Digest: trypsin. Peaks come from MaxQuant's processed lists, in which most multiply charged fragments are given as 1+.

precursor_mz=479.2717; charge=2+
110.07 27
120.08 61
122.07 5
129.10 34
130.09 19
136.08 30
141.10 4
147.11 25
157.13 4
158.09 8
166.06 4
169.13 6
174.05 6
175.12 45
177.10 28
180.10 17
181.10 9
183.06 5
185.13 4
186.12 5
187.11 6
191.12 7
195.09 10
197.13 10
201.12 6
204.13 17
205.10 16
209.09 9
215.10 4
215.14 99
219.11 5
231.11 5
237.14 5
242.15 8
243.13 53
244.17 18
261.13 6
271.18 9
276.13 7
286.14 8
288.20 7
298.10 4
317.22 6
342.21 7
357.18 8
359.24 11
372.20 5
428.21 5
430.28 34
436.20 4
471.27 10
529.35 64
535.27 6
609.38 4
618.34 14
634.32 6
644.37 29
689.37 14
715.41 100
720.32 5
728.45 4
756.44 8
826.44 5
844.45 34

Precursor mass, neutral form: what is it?
Subtract 1.00728 from the m/z and multiply the result by 2: 956.529 Da.

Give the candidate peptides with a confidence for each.
1) LEADVAALR | 99%

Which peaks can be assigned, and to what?
175.12 y1 +R
288.20 y2 +L
359.24 y3 +A
430.28 y4 +A
529.35 y5 +V
644.37 y6 +D
715.41 y7 +A
844.45 y8 +E
243.13 b2 +LE
158.09 y1-NH3
271.18 y2-NH3
342.21 y3-NH3
826.44 y8-H2O
215.14 a2
157.13 AL-CO internal
185.13 AL internal
187.11 DV-CO internal
215.10 DV internal
242.15 VAA internal
286.14 ADV internal
357.18 ADVA internal

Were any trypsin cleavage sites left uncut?
The peptide contains none.

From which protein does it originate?
SFRICE_029184 (SFRICE_029184, A0A2H1WZ86, Spodoptera frugiperda), residues 281 to 289; the same sequence is also encoded elsewhere (other genes: 2).

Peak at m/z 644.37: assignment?
m/z: 644.37 | Ion: y6 | Description: the last 6 residues (DVAALR), charge 1+